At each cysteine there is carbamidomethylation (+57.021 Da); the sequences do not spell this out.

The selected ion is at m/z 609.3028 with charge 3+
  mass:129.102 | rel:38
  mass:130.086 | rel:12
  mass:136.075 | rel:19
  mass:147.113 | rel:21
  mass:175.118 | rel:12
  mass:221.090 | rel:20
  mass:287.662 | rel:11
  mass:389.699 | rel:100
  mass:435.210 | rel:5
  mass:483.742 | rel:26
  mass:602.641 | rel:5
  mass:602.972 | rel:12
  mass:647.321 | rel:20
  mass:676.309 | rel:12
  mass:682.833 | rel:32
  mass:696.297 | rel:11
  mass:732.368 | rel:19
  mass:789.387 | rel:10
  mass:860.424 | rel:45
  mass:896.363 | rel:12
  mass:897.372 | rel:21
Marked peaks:
147.11	y1
732.37	y6
435.21	y7 2+
483.74	y8 2+
676.31	b6
789.39	b7
860.42	b8
647.32	b12 2+
682.83	b13 2+
129.10	y1-H2O
130.09	y1-NH3
Assignment: DFARGEIAPHAQAWEK
Certainty: almost certain
Other possibilities: none in contention
Mods: none
Bonds covered: 8 of 15
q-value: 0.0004
Protein's organism: Pseudomonas putida
Measured neutral mass: 1824.887 Da

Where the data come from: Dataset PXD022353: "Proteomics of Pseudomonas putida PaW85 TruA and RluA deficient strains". Sample origin: Pseudomonas putida KT2440. Conditions of this sample: strain: PaW85 (KT2440 isogenic); material: whole cells; genotype: wild type; medium: M9 glucose + casamino acids; time: mid-log phase. Protein digestion was performed with trypsin. The measurements were made on LTQ Orbitrap XL.